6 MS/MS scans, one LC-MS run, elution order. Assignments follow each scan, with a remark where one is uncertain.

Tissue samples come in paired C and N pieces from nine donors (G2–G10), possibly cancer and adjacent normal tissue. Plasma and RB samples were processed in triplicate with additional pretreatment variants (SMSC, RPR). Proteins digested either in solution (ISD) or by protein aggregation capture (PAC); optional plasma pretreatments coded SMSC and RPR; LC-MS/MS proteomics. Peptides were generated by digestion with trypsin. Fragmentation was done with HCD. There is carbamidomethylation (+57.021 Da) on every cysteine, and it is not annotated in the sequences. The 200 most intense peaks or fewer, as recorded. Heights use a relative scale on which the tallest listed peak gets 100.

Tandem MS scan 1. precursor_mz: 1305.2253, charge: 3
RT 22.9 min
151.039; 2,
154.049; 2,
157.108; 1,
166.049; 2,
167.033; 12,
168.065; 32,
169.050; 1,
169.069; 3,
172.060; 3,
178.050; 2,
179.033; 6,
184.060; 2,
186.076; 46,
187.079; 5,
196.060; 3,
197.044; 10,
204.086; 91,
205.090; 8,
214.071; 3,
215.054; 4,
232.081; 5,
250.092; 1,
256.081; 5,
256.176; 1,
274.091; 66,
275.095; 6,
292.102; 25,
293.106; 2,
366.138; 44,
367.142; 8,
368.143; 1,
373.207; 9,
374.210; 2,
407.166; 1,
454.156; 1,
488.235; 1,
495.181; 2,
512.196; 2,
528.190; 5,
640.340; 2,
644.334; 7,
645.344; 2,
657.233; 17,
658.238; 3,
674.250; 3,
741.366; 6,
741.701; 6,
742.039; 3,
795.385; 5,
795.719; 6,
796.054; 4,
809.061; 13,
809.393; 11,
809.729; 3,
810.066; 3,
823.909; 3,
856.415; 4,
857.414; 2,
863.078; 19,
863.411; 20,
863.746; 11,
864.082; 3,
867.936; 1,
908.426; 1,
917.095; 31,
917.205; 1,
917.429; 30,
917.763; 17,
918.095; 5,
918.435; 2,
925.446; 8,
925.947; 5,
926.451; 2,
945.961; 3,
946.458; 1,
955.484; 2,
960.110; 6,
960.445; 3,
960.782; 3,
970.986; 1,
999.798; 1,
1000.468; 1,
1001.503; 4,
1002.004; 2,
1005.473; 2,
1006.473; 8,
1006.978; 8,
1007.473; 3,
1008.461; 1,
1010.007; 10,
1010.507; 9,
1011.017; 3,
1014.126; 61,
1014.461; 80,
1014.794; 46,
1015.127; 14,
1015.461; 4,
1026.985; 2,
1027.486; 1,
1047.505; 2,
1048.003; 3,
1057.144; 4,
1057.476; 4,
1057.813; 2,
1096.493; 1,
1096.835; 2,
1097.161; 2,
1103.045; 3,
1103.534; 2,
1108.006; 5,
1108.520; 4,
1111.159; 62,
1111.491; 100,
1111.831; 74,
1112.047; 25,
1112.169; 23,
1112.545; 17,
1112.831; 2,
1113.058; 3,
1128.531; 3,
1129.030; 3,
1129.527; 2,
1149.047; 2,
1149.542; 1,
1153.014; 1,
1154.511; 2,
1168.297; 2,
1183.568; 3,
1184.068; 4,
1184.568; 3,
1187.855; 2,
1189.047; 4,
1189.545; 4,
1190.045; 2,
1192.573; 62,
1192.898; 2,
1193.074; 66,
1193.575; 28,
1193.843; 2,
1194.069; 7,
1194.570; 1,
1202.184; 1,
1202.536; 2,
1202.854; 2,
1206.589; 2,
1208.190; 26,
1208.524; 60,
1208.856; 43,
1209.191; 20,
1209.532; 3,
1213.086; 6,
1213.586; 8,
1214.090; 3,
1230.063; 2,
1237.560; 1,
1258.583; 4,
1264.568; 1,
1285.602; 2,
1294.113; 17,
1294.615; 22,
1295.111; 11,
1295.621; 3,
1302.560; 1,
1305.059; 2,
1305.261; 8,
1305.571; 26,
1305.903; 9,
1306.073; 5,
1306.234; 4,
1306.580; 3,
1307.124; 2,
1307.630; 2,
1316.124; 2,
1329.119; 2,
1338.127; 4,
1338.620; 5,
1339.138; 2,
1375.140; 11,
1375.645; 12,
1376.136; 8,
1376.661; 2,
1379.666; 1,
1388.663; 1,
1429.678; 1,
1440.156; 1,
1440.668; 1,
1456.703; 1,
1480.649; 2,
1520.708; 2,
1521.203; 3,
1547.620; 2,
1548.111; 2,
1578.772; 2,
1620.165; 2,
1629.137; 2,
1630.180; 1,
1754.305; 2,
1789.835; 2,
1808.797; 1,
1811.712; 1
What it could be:
* RVPSEAPPTEVPDRDPEK and O-linked sugar of composition HexNAc2Hex2NeuAc4 (+1894.646 Da), position not fixed by the fragments | probable
Annotation: 168.07 [oxonium HexNAc-2H2O], 169.07 [oxonium HexNAc-2H2O iso1], 186.08 [oxonium HexNAc-H2O], 187.08 [oxonium HexNAc-H2O iso1], 204.09 [oxonium HexNAc], 205.09 [oxonium HexNAc iso1], 256.18 [b2], 274.09 [oxonium NeuAc-H2O], 275.10 [oxonium NeuAc-H2O iso1], 292.10 [oxonium NeuAc], 293.11 [oxonium NeuAc iso1], 366.14 [oxonium HexHexNAc], 367.14 [oxonium HexHexNAc iso1], 368.14 [oxonium HexHexNAc iso2], 373.21 [y3], 374.21 [y3 iso1], 488.24 [y4], 528.19 [oxonium Hex2HexNAc], 640.34 [b6], 644.33 [y5], 657.23 [oxonium HexHexNAcNeuAc], 658.24 [oxonium HexHexNAcNeuAc iso1], 823.91 [b15^2+], 856.42 [y7], 857.41 [y7 iso1], 955.48 [y8], 1010.01 [Y0^2+], 1010.51 [Y0^2+ iso1], 1011.02 [Y0^2+ iso2], 1047.51 [b10-NH3]

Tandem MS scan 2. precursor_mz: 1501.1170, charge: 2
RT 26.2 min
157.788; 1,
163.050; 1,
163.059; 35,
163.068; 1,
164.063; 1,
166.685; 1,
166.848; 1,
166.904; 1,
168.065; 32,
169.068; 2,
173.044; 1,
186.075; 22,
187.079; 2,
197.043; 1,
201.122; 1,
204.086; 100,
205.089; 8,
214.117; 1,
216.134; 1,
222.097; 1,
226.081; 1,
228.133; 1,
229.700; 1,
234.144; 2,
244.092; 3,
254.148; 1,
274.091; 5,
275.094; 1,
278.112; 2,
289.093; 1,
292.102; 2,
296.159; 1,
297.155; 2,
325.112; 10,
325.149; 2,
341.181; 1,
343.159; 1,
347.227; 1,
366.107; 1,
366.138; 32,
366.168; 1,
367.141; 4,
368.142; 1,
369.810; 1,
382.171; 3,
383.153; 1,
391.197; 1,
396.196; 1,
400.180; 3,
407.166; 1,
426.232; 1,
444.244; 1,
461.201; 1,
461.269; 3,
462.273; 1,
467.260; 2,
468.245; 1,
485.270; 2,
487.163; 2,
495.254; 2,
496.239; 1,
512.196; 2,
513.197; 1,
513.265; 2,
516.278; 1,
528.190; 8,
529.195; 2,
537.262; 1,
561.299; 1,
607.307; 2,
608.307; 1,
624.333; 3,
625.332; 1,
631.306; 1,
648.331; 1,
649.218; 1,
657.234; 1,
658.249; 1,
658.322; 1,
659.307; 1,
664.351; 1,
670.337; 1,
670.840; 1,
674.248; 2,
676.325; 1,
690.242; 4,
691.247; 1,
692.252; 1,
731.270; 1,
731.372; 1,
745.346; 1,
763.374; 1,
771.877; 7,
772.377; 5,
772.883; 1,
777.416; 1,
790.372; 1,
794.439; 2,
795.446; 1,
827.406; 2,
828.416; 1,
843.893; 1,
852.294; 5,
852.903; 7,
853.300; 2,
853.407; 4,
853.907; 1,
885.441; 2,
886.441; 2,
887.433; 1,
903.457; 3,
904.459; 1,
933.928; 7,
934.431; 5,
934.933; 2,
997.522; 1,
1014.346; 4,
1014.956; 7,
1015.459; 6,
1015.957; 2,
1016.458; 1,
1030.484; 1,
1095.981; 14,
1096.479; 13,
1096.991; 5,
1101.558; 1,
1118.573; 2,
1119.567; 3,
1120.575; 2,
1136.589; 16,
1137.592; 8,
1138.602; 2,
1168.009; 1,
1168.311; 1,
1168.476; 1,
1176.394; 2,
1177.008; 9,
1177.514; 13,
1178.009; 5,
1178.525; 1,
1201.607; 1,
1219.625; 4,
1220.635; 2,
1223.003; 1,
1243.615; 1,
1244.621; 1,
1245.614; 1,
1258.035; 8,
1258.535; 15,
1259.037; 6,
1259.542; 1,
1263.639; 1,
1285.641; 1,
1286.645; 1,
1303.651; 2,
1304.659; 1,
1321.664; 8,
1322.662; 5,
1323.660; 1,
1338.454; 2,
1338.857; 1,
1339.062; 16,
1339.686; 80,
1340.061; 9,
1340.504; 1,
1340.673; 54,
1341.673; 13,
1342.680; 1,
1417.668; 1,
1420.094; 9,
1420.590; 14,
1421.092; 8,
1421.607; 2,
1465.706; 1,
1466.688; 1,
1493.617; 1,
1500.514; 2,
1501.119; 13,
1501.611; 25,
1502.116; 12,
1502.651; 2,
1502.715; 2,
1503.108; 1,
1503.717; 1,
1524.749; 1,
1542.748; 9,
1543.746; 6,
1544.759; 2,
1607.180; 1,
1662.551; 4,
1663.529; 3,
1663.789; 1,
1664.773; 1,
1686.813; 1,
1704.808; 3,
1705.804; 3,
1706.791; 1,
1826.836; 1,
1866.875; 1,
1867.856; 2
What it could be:
* ENVGIYNLSK carrying about 1865 Da of N-glycan of unsettled composition | probable
Annotation: 168.07 [oxonium HexNAc-2H2O], 169.07 [oxonium HexNAc-2H2O iso1], 186.08 [oxonium HexNAc-H2O], 187.08 [oxonium HexNAc-H2O iso1], 201.12 [internal LS], 204.09 [oxonium HexNAc], 205.09 [oxonium HexNAc iso1], 214.12 [internal NV], 216.13 [y2-H2O], 226.08 [b2-H2O], 228.13 [internal NL], 234.14 [y2], 244.09 [b2], 278.11 [internal YN], 325.15 [b3-H2O], 343.16 [b3], 347.23 [y3], 366.14 [oxonium HexHexNAc], 367.14 [oxonium HexHexNAc iso1], 368.14 [oxonium HexHexNAc iso2], 382.17 [b4-H2O], 391.20 [internal IYN], 400.18 [b4], 444.24 [y4-NH3], 461.27 [y4], 462.27 [y4 iso1], 485.27 [a5], 495.25 [b5-H2O], 513.27 [b5], 528.19 [oxonium Hex2HexNAc], 529.20 [oxonium Hex2HexNAc iso1], 607.31 [y5-NH3], 608.31 [y5-NH3 iso1], 624.33 [y5], 625.33 [y5 iso1], 659.31 [b6-NH3], 670.34 [Y1^2+], 670.84 [Y1^2+ iso1], 771.88 [Y2^2+], 772.38 [Y2^2+ iso1], 772.88 [Y2^2+ iso2], 777.42 [y7-NH3], 794.44 [y7], 795.45 [y7 iso1], 852.90 [Y3^2+], 853.41 [Y3^2+ iso1], 853.91 [Y3^2+ iso2], 885.44 [b8-H2O], 886.44 [b8-H2O iso1], 903.46 [b8], 904.46 [b8 iso1], 933.93 [Y4^2+], 934.43 [Y4^2+ iso1], 934.93 [Y4^2+ iso2], 1014.96 [Y5^2+], 1015.46 [Y5^2+ iso1], 1015.96 [Y5^2+ iso2], 1016.46 [Y5^2+ iso3], 1136.59 [Y0], 1137.59 [Y0 iso1], 1138.60 [Y0 iso2], 1501.12 [precursor^2+], 1501.61 [precursor^2+ iso1], 1502.12 [precursor^2+ iso2], 1542.75 [Y2], 1543.75 [Y2 iso1], 1544.76 [Y2 iso2], 1704.81 [Y3], 1705.80 [Y3 iso1]

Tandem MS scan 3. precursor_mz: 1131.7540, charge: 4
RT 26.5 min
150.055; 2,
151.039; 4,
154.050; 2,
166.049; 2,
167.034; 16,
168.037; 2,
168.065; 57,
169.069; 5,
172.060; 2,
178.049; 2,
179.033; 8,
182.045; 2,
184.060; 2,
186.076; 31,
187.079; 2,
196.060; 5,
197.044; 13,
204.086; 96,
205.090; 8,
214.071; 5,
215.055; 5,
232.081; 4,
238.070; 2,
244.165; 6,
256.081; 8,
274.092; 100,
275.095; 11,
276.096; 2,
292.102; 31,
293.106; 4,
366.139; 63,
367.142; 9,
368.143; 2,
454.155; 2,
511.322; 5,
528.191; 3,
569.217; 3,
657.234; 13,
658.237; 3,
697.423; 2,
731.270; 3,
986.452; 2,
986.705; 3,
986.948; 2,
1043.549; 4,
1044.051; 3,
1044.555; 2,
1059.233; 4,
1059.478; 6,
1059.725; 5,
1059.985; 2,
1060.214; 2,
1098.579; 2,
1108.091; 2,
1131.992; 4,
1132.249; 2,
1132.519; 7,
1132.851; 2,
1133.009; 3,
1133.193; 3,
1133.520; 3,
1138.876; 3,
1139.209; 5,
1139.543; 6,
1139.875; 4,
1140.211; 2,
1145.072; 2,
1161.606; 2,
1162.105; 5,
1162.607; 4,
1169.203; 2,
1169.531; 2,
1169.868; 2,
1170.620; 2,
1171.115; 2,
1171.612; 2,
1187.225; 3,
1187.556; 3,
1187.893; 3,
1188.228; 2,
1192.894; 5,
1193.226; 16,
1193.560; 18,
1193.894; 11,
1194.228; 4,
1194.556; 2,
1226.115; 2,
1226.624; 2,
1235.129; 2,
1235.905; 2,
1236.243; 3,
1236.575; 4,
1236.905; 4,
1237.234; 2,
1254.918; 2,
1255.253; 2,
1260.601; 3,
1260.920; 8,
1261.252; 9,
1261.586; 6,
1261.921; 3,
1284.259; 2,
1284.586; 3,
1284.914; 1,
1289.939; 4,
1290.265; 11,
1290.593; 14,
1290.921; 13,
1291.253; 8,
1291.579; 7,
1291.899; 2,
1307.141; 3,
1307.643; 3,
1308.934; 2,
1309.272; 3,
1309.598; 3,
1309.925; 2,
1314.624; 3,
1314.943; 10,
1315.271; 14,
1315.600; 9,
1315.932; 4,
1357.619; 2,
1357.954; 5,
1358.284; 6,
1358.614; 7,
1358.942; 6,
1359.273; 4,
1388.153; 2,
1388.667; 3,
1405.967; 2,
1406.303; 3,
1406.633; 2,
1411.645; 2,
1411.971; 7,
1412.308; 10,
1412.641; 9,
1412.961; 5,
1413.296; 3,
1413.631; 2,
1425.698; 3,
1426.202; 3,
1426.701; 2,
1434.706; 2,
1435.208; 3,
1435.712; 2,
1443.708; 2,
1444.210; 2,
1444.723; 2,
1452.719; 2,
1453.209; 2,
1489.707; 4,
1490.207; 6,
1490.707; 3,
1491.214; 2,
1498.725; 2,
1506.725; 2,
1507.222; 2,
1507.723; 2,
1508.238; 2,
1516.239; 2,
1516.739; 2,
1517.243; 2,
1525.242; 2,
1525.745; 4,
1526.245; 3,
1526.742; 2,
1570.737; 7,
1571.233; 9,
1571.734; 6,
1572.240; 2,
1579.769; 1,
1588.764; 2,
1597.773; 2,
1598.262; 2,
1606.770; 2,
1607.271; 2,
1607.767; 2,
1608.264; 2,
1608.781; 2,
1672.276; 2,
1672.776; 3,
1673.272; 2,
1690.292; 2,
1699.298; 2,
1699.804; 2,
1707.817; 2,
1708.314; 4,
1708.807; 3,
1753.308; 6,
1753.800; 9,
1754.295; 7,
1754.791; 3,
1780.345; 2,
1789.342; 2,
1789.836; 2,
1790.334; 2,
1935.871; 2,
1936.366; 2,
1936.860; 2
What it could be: unidentified

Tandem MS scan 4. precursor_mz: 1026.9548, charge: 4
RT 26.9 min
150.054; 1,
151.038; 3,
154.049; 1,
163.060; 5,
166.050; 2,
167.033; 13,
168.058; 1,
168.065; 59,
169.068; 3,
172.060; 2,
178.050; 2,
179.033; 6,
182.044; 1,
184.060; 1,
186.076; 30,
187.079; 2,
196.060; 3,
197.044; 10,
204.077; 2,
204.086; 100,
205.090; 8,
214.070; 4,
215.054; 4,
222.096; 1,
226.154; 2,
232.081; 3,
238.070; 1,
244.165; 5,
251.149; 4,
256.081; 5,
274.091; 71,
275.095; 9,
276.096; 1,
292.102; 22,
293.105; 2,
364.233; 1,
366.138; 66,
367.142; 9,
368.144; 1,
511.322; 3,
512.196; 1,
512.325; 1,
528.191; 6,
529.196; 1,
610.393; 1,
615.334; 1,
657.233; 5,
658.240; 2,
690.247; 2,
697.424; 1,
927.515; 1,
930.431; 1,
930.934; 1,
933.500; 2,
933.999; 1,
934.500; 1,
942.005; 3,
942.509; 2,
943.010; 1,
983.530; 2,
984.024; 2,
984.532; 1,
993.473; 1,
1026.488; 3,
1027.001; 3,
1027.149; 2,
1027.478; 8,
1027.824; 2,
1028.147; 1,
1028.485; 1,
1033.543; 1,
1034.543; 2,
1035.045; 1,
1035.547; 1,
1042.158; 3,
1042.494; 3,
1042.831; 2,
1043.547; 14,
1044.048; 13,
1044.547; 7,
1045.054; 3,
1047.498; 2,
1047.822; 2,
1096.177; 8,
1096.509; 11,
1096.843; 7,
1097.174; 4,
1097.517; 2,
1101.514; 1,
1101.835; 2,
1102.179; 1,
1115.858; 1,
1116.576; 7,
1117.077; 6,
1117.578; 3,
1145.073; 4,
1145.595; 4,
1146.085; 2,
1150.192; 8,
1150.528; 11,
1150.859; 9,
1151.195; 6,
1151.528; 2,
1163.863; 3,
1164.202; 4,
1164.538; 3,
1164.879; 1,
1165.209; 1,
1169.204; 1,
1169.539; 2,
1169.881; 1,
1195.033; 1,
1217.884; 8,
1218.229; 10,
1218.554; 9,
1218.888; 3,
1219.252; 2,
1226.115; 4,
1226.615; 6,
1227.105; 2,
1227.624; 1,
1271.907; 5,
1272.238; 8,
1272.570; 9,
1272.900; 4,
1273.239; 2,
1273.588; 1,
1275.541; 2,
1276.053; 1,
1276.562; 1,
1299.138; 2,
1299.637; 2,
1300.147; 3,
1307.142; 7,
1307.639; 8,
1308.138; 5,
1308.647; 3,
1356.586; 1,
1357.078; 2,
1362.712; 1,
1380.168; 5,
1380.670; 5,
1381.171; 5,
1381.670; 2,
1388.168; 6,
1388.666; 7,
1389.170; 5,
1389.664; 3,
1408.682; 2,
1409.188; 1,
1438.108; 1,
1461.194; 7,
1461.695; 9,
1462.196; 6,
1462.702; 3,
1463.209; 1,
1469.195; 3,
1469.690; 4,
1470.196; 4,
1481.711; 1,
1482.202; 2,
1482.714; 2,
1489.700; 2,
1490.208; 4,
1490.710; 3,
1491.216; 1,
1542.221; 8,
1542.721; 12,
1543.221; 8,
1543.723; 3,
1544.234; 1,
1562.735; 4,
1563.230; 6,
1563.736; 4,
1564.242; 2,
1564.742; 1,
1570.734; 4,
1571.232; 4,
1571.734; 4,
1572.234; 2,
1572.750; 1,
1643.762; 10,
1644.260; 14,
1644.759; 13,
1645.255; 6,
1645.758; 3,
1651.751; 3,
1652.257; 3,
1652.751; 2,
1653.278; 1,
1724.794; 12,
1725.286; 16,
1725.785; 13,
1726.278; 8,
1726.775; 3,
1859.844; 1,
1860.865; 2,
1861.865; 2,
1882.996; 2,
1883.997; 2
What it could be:
* LHINHNN[Glycan:HexNAc4Hex6Fuc1NeuAc1]LTESVGPLPK | probable
Annotation: 168.07 [oxonium HexNAc-2H2O], 169.07 [oxonium HexNAc-2H2O iso1], 186.08 [oxonium HexNAc-H2O], 187.08 [oxonium HexNAc-H2O iso1], 204.09 [oxonium HexNAc], 205.09 [oxonium HexNAc iso1], 226.15 [y2-H2O], 244.17 [y2], 251.15 [b2], 274.09 [oxonium NeuAc-H2O], 275.10 [oxonium NeuAc-H2O iso1], 276.10 [oxonium NeuAc-H2O iso2], 292.10 [oxonium NeuAc], 293.11 [oxonium NeuAc iso1], 364.23 [b3], 366.14 [oxonium HexHexNAc], 367.14 [oxonium HexHexNAc iso1], 368.14 [oxonium HexHexNAc iso2], 511.32 [y5], 512.20 [oxonium HexHexNAcFuc], 512.33 [y5 iso1], 528.19 [oxonium Hex2HexNAc], 529.20 [oxonium Hex2HexNAc iso1], 657.23 [oxonium HexHexNAcNeuAc], 658.24 [oxonium HexHexNAcNeuAc iso1], 697.42 [y7], 927.52 [y9], 942.01 [Y0^2+], 942.51 [Y0^2+ iso1], 943.01 [Y0^2+ iso2], 1043.55 [Y1^2+], 1044.05 [Y1^2+ iso1], 1044.55 [Y1^2+ iso2], 1045.05 [Y1^2+ iso3], 1116.58 [Y1+Fuc^2+], 1117.08 [Y1+Fuc^2+ iso1], 1117.58 [Y1+Fuc^2+ iso2], 1226.12 [Y3^2+], 1226.62 [Y3^2+ iso1], 1307.14 [Y4^2+], 1307.64 [Y4^2+ iso1], 1308.14 [Y4^2+ iso2], 1308.65 [Y4^2+ iso3], 1388.17 [Y5^2+], 1388.67 [Y5^2+ iso1], 1389.17 [Y5^2+ iso2], 1389.66 [Y5^2+ iso3], 1883.00 [Y0], 1884.00 [Y0 iso1]

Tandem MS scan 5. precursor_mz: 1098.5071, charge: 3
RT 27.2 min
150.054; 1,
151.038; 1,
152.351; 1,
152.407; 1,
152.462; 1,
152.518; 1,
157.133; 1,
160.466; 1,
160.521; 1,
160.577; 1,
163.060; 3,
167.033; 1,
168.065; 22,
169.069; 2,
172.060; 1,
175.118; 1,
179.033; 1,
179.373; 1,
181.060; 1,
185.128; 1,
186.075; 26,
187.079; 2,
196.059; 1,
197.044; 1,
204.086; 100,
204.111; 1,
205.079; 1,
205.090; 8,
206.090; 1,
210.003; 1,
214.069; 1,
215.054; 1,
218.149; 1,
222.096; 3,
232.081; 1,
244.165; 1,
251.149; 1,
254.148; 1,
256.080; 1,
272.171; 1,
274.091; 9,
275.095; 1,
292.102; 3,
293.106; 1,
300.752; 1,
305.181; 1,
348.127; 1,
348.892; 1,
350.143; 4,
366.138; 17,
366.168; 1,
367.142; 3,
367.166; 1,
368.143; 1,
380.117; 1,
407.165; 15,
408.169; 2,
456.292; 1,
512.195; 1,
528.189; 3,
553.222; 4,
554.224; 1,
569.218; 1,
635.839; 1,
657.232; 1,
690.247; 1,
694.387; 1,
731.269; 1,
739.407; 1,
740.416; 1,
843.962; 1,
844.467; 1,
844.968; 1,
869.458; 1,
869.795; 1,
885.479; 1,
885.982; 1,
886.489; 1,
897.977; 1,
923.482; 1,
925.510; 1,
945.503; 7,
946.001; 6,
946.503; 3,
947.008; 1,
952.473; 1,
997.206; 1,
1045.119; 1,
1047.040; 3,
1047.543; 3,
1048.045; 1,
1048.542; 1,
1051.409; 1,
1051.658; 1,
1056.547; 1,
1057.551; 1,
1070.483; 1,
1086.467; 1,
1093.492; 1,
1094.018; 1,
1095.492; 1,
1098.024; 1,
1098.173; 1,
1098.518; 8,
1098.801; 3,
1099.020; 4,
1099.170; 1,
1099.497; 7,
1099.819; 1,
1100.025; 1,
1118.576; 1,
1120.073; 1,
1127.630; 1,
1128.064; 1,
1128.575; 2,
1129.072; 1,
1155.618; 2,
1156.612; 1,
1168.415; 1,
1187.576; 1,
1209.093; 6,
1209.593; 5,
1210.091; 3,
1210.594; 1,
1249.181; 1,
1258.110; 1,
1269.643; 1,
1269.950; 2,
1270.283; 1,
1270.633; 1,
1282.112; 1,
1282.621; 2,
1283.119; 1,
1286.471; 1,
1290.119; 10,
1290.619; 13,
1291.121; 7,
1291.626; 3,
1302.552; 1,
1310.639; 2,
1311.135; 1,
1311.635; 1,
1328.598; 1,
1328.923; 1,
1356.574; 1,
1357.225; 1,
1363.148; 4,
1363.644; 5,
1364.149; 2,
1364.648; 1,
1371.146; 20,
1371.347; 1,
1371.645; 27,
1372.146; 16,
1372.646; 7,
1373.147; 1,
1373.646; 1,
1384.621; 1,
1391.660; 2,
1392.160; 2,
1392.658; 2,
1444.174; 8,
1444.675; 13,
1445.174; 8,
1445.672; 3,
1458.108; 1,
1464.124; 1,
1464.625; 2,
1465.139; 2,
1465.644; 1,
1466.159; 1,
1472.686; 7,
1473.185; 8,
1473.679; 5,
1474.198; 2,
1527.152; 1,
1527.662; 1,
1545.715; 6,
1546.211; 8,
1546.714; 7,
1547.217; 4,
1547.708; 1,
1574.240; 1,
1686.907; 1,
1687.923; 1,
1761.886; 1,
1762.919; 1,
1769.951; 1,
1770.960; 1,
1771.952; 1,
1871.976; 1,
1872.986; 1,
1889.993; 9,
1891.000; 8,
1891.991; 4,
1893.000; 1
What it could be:
* VTVRPGESVMVNISAK plus an N-glycan near 1607 Da; its composition is open | probable
Annotation: 168.07 [oxonium HexNAc-2H2O], 169.07 [oxonium HexNAc-2H2O iso1], 186.08 [oxonium HexNAc-H2O], 187.08 [oxonium HexNAc-H2O iso1], 204.09 [oxonium HexNAc], 205.09 [oxonium HexNAc iso1], 305.18 [y3], 366.14 [oxonium HexHexNAc], 367.14 [oxonium HexHexNAc iso1], 368.14 [oxonium HexHexNAc iso2], 528.19 [oxonium Hex2HexNAc], 739.41 [b7], 740.42 [b7 iso1], 843.96 [Y0^2+], 844.47 [Y0^2+ iso1], 844.97 [Y0^2+ iso2], 945.50 [Y1^2+], 946.00 [Y1^2+ iso1], 946.50 [Y1^2+ iso2], 947.01 [Y1^2+ iso3], 1047.04 [Y2^2+], 1047.54 [Y2^2+ iso1], 1048.05 [Y2^2+ iso2], 1048.54 [Y2^2+ iso3], 1127.63 [a11], 1128.06 [Y3^2+], 1128.58 [Y3^2+ iso1], 1129.07 [Y3^2+ iso2], 1155.62 [b11], 1156.61 [b11 iso1], 1209.09 [Y4^2+], 1209.59 [Y4^2+ iso1], 1210.09 [Y4^2+ iso2], 1210.59 [Y4^2+ iso3], 1269.64 [b12], 1290.12 [Y5^2+], 1290.62 [Y5^2+ iso1], 1291.12 [Y5^2+ iso2], 1291.63 [Y5^2+ iso3], 1686.91 [Y0], 1687.92 [Y0 iso1], 1889.99 [Y1], 1891.00 [Y1 iso1], 1891.99 [Y1 iso2], 1893.00 [Y1 iso3]

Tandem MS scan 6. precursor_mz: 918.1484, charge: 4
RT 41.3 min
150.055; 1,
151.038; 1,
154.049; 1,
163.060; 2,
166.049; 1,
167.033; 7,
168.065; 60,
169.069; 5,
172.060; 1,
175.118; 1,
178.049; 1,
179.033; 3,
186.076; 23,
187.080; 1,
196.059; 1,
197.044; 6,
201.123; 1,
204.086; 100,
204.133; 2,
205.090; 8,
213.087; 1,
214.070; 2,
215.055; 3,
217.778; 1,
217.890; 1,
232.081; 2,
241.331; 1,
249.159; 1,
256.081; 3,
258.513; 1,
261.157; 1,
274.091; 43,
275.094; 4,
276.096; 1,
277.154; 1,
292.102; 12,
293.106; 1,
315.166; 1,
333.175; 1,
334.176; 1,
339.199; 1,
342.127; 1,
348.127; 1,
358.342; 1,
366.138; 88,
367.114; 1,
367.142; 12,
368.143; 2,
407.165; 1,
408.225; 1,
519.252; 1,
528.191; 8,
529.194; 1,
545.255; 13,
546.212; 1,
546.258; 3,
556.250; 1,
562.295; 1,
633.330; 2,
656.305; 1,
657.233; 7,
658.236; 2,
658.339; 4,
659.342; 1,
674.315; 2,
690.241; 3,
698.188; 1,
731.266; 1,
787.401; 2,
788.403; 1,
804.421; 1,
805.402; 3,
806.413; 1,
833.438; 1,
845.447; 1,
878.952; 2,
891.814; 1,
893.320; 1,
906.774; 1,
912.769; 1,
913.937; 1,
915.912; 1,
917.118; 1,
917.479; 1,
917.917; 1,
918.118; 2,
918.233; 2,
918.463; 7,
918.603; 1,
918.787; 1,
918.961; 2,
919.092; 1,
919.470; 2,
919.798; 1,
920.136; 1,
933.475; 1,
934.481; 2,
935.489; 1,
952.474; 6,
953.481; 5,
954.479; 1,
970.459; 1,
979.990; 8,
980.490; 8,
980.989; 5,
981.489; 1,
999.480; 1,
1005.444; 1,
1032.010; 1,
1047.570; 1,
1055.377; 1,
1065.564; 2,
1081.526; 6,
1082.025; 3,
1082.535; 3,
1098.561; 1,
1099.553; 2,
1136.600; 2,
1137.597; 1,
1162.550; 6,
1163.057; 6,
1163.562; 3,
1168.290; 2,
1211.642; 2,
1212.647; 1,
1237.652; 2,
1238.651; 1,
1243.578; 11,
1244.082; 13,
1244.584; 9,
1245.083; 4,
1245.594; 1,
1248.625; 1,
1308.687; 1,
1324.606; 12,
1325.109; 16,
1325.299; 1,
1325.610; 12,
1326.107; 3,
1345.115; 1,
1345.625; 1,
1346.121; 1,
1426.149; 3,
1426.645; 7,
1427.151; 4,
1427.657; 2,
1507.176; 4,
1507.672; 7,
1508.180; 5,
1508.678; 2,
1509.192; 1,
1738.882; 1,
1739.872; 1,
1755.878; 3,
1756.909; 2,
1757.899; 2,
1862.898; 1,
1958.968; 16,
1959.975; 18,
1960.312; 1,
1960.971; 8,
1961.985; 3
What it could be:
* YLGN[Glycan:HexNAc4Hex5NeuAc1]ATAIFFLPDEGK | probable
Annotation: 168.07 [oxonium HexNAc-2H2O], 169.07 [oxonium HexNAc-2H2O iso1], 186.08 [oxonium HexNAc-H2O], 187.08 [oxonium HexNAc-H2O iso1], 204.09 [oxonium HexNAc], 204.13 [y2], 205.09 [oxonium HexNAc iso1], 213.09 [internal PD], 261.16 [internal IF], 274.09 [oxonium NeuAc-H2O], 275.09 [oxonium NeuAc-H2O iso1], 276.10 [oxonium NeuAc-H2O iso2], 292.10 [oxonium NeuAc], 293.11 [oxonium NeuAc iso1], 315.17 [y3-H2O], 333.18 [y3], 334.18 [y3 iso1], 342.13 [internal PDE], 366.14 [oxonium HexHexNAc], 367.14 [oxonium HexHexNAc iso1], 368.14 [oxonium HexHexNAc iso2], 408.23 [internal IFF], 519.25 [b5], 528.19 [oxonium Hex2HexNAc], 529.19 [oxonium Hex2HexNAc iso1], 545.26 [y5], 546.26 [y5 iso1], 657.23 [oxonium HexHexNAcNeuAc], 658.24 [oxonium HexHexNAcNeuAc iso1], 658.34 [y6], 659.34 [y6 iso1], 674.32 [b7-NH3], 787.40 [b8-NH3], 788.40 [b8-NH3 iso1], 804.42 [b8], 805.40 [y7], 952.47 [y8], 953.48 [y8 iso1], 954.48 [y8 iso2], 979.99 [Y1^2+], 980.49 [Y1^2+ iso1], 980.99 [Y1^2+ iso2], 981.49 [Y1^2+ iso3], 1065.56 [y9], 1081.53 [b10-NH3], 1082.54 [b10-NH3 iso1], 1136.60 [y10], 1137.60 [y10 iso1], 1162.55 [Y3^2+], 1163.06 [Y3^2+ iso1], 1163.56 [Y3^2+ iso2], 1211.64 [b11], 1212.65 [b11 iso1], 1237.65 [y11], 1238.65 [y11 iso1], 1243.58 [Y4^2+], 1244.08 [Y4^2+ iso1], 1244.58 [Y4^2+ iso2], 1245.08 [Y4^2+ iso3], 1324.61 [Y5^2+], 1325.11 [Y5^2+ iso1], 1325.61 [Y5^2+ iso2], 1326.11 [Y5^2+ iso3], 1755.88 [Y0], 1958.97 [Y1], 1959.98 [Y1 iso1], 1960.97 [Y1 iso2], 1961.99 [Y1 iso3]